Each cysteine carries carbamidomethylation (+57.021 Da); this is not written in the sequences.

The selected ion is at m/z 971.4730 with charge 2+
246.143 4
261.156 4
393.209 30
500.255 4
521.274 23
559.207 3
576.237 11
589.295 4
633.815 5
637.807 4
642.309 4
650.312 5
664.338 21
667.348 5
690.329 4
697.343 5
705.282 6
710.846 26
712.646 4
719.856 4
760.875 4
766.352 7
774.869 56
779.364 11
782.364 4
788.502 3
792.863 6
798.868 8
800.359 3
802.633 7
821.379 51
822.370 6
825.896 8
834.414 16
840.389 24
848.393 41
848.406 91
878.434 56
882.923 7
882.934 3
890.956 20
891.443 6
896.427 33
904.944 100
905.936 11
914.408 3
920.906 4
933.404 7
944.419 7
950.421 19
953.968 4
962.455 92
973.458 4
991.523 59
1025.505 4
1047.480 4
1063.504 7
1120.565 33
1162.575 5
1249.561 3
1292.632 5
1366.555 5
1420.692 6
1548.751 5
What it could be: unknown
Neutral mass: 1940.931 Da

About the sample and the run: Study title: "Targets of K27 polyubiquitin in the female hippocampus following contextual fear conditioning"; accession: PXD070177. The specimen is from Rattus norvegicus. CA1 homogenized in SDS lysis buffer with NEM; K27 polyubiquitin immunoprecipitation on magnetic streptavidin beads; S-Trap trypsin digestion; LC-ESI-MS/MS on timsTOF Flex, ddaPASEF, duplicate injections. Enzyme: trypsin. Instrument | Bruker Daltonics timsTOF series.